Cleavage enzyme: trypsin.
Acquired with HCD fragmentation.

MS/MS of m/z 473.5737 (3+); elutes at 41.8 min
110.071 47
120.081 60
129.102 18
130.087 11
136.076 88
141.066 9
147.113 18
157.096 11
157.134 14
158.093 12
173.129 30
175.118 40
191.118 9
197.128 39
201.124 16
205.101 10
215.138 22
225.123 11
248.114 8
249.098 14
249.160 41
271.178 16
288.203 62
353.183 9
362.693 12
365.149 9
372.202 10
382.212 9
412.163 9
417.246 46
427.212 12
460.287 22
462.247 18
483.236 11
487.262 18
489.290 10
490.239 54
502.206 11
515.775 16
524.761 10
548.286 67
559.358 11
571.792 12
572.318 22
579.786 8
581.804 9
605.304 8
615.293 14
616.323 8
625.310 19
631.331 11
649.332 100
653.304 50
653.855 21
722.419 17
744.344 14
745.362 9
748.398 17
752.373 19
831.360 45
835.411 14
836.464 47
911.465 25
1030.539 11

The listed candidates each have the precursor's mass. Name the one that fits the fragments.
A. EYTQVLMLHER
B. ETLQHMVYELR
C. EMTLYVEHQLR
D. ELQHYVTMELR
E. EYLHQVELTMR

D, ELQHYVTMELR. Matched b and y ions per candidate: 1 for A, 3 for B, 2 for C, 8 for D and 3 for E.

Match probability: 99%
Explained peaks:
ion	m/z
immonium H	110.07
immonium Y	136.08
y1-NH3	158.09
int. VT-CO	173.13
y1	175.12
int. VT	201.12
a2	215.14
b2-H2O	225.12
y2-NH3	271.18
y2	288.20
b3-H2O	353.18
y3	417.25
b7-H2O++	427.21
b4-H2O	490.24
y8++	524.76
y4	548.29
y9-H2O++	579.79
y5	649.33
b5-H2O	653.30
y6	748.40
b6-H2O	752.37
y7	911.47
Looks chimeric with: LYLGHNYVTAIR [z=3] - y4 460.29, y5 559.36, y6 722.42, y7 836.46, y9 1030.54